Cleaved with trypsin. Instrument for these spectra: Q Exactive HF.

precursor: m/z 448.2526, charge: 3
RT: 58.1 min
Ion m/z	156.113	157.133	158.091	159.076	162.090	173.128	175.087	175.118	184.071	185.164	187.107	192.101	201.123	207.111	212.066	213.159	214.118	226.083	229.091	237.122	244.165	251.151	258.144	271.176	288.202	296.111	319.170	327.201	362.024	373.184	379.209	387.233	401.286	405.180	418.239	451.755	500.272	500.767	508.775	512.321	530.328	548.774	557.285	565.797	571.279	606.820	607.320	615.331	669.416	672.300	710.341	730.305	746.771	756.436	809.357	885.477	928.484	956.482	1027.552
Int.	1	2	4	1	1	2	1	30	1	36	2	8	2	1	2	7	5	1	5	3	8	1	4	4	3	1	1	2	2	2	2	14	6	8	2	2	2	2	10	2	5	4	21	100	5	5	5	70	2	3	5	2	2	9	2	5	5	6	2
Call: IVNNESREIIR
Posterior probability: 99%
Molecular formula: C56H99N19O19
Precursor error: -0.4 ppm
Explained intensity: 78%
Backbone bonds with an ion: 9 of 10
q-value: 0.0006
Precursor neutral mass: 1341.736 Da
Residues the ladder does not order: S6-R7
Labelled peaks:
  565.797 y9^2
  615.331 y10^2
  185.164 a2
  175.118 y1
  557.285 y9-17^2
  387.233 y6^2
  508.775 y8^2
  756.436 y6-17
  213.159 b2
  401.286 y3
  530.328 y4
  607.320 y10-17^2 iso1
  606.820 y10-17^2
  885.477 y7-17
  229.091 internal NN
  214.118 internal VN
  271.176 y2-17
  158.091 y1-17
  288.202 y2
  327.201 b3
  451.755 y7^2
  512.321 y4-18
  373.184 internal ESR